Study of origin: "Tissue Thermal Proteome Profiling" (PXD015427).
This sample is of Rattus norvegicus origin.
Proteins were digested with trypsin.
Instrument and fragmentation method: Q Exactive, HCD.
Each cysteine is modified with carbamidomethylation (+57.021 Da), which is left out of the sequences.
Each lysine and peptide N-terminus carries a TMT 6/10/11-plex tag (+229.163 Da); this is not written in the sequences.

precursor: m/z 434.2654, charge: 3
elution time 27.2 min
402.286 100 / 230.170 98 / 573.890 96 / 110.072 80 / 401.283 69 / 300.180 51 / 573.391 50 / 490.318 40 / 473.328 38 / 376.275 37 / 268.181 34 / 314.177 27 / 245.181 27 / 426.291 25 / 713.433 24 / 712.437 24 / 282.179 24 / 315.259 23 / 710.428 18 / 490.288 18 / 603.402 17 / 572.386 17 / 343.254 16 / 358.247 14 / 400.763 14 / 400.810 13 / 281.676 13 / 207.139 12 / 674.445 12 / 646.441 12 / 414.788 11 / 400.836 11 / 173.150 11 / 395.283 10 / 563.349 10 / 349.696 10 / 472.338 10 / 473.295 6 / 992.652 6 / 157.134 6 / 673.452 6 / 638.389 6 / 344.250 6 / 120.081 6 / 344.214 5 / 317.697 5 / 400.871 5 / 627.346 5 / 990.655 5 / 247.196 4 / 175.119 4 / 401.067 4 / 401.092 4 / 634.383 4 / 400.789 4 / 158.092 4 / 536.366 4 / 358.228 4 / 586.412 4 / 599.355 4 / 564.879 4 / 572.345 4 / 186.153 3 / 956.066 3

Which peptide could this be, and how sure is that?
IM[Oxidation]HAINK
Confidence in the match: 99%

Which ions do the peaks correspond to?
110.072 (H immonium), 230.170 (whole tag), 314.177 (b3^2), 315.259 (a1), 343.254 (b1), 349.696 (b4^2), 376.275 (y1), 426.291 (b2-64), 473.295 (y2-17), 490.288 (b2), 490.318 (y2), 563.349 (b3-64), 599.355 (a3), 603.402 (y3), 627.346 (b3), 634.383 (b4-64), 674.445 (y4)

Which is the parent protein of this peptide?
Dipeptidyl peptidase 4 (Dpp4, P14740), residues 591 to 597.

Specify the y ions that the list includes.
y1, y2, y3 and y4.

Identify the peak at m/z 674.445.
m/z 674.445 is identified as y4, representing the last 4 residues (AINK), charge 1+.

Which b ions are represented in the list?
b1, b2, b3 and b4.